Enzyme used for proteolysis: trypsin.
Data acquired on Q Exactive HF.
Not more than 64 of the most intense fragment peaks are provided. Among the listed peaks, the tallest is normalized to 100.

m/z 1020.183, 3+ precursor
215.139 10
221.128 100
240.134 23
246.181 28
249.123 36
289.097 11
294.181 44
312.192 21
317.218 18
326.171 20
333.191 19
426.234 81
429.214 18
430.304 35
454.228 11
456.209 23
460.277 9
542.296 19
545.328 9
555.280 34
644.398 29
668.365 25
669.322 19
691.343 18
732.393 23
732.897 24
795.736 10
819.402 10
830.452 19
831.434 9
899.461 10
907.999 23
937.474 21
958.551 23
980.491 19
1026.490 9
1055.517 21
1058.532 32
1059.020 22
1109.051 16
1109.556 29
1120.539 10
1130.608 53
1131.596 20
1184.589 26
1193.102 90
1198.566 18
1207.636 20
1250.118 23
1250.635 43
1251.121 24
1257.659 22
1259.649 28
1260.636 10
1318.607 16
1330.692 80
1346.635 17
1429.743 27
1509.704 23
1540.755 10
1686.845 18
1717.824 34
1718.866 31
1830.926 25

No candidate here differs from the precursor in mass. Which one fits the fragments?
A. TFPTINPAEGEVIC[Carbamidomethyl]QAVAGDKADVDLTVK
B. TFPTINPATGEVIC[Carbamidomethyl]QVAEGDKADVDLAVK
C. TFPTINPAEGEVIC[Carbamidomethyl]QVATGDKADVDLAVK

Final answer: B, TFPTINPATGEVIC[Carbamidomethyl]QVAEGDKADVDLAVK.

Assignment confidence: very high, 99%
Matched peaks: 246.181 y(2)+; 317.218 y(3)+; 430.304 y(4)+; 545.328 y(5)+; 644.398 y(6)+; 830.452 y(8)+; 958.551 y(9)+; 1130.608 y(11)+; 1259.649 y(12)+; 1330.692 y(13)+; 1429.743 y(14)+; 1717.824 y(16)+; 1830.926 y(17)+; 1058.532 y(20)++; 1109.051 y(21)++; 1193.102 y(23)++; 1250.118 y(24)++; 937.474 y(27)+++; 249.123 b(2)+; 1184.589 y(23)-NH3++; 429.214 b(4)-H2O+; 542.296 b(5)-H2O+; 221.128 a(2)+; 215.139 TI internal; 289.097 C[Carbamidomethyl]Q internal; 294.181 PTI-H2O internal; 312.192 PTI internal; 426.234 PTIN internal; 456.209 PATGE internal; 555.280 PATGEV internal; 1109.556 y(21)++ isotope